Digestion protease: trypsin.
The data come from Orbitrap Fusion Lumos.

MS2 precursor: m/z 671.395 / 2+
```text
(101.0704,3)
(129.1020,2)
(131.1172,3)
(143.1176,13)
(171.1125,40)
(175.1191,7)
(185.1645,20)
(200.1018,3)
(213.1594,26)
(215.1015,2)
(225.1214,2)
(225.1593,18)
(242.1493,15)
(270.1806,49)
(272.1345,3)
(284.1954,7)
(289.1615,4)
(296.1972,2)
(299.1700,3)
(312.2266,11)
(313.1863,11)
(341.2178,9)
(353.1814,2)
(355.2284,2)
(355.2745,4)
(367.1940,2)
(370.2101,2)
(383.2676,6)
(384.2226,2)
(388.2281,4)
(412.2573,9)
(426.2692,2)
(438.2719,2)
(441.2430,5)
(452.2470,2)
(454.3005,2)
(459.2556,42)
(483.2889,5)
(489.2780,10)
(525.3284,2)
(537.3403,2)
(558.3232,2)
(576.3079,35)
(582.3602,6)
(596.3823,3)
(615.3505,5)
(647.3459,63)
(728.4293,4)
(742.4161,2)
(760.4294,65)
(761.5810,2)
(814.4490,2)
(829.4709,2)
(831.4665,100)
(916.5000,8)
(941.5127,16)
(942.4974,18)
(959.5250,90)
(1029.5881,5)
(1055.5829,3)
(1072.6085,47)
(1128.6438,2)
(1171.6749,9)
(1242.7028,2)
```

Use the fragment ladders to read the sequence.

For precursor m/z 671.395 and charge 2+: neutral mass 1340.775 Da.

y ladder, read from the C-terminal end, beginning with water plus a proton (19.018):
y1 175.1191: +156.1013 = R
y2 289.1615: +114.0424 = N
y3 388.2281: +99.0666 = V
y4 489.2780: +101.0499 = T
y5 576.3079: +87.0299 = S
y6 647.3459: +71.0380 = A
y7 760.4294: +113.0835 = L/I
y8 831.4665: +71.0371 = A
y9 959.5250: +128.0585 = Q
y10 1072.6085: +113.0835 = L/I
y11 1171.6749: +99.0664 = V
y12 1242.7028: +71.0279 = A
Delta (MH+ - last y): 99.08 = V

b ladder (N-terminus first), start = proton (1.007):
b2 171.1125: +170.1052 = tentatively A + V, or G + L/I, order unknown
b3 270.1806: +99.0681 = V
b4 383.2676: +113.0870 = L/I
b6 582.3602: +199.0926 = tentatively A + Q, order unknown

Matched to VAVLQALASTVNR, 1340.778 Da calc. Telling L from I takes more than these masses.

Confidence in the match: 99%
Peak assignments: 175.1191 (y1), 289.1615 (y2), 388.2281 (y3), 489.2780 (y4), 576.3079 (y5), 647.3459 (y6), 760.4294 (y7), 831.4665 (y8), 959.5250 (y9), 1072.6085 (y10), 1171.6749 (y11), 1242.7028 (y12), 171.1125 (b2), 270.1806 (b3), 383.2676 (b4), 582.3602 (b6), 272.1345 (y2-NH3), 742.4161 (y7-H2O), 941.5127 (y9-H2O), 942.4974 (y9-NH3), 1055.5829 (y10-NH3), 143.1176 (a2), 185.1645 (internal VL-CO), 200.1018 (internal QA), 213.1594 (internal VL), 242.1493 (internal LQ), 284.1954 (internal AVL), 313.1863 (internal LQA), 341.2178 (internal VLQ), 384.2226 (internal QALA), 412.2573 (internal AVLQ), 426.2692 (internal LQAL), 101.0704 (Q immonium)